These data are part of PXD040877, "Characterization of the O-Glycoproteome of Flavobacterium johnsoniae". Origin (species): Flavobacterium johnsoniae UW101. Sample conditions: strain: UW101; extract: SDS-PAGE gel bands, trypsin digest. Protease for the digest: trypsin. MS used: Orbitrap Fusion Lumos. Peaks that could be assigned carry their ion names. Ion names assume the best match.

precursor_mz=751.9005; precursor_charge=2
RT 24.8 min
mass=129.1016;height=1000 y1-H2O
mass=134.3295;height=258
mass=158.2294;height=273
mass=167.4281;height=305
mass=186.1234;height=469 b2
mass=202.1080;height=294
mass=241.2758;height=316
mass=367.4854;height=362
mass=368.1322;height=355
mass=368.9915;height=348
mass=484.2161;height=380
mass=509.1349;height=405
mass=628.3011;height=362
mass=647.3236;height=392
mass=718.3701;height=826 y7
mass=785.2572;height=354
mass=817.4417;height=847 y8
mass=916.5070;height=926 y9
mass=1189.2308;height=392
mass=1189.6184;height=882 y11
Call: GKQC(+57.02)IVVANDATVK [90%]
Modified residues: carbamidomethylation on C4 | Elemental formula: C63H111N19O21S | Mass error: -3.9 ppm | Explained intensity: 51% | Cleavages seen: 5 of 13 | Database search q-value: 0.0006 | Taxon: Flavobacterium johnsoniae | Neutral mass: 1501.786 Da | Residues whose order the peaks leave open: G1-K2, C4-I5, A8-K14